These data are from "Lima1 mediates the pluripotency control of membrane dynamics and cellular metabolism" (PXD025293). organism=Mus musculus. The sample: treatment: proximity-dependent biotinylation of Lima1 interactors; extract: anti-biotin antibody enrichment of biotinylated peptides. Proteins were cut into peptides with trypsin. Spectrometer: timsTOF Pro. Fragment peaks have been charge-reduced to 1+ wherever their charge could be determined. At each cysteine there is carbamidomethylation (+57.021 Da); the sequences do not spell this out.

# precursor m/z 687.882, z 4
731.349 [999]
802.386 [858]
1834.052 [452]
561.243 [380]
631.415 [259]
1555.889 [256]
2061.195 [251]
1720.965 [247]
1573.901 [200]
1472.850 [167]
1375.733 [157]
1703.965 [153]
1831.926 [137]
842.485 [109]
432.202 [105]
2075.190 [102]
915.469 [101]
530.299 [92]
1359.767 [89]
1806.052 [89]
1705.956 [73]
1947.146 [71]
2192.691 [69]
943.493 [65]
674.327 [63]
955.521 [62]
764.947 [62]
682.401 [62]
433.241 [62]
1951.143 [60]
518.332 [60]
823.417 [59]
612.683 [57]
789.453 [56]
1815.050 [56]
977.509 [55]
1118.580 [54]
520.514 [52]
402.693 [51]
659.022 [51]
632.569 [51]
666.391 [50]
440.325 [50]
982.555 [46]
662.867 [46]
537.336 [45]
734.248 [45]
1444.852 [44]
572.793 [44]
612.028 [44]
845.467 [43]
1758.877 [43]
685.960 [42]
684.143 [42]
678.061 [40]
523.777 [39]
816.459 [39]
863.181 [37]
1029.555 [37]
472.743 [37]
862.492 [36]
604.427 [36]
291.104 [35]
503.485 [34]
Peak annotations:
- 432.202: y3
- 518.332: b4
- 561.243: y4
- 631.415: b5
- 674.327: y5
- 731.349: y6
- 802.386: y7
- 823.417: y14-17^2+
- 915.469: y8
- 1359.767: b11
- 1444.852: a12
- 1472.850: b12
- 1555.889: b13-18
- 1573.901: b13
- 1720.965: b14
- 1806.052: a15
- 1834.052: b15
- 1947.146: b16
- 2075.190: b18
Top hit: LKLYLPKETCLITFLLAGIECPR
Match confidence: 0.99
Elemental formula: C127H210N30O33S2 | Calculated monoisotopic mass: 2747.5118 Da | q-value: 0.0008 | From protein: Staphylococcal nuclease domain-containing protein 1 (Snd1, Q78PY7) | Position in protein: 540-562 | Measured neutral mass: 2747.499 Da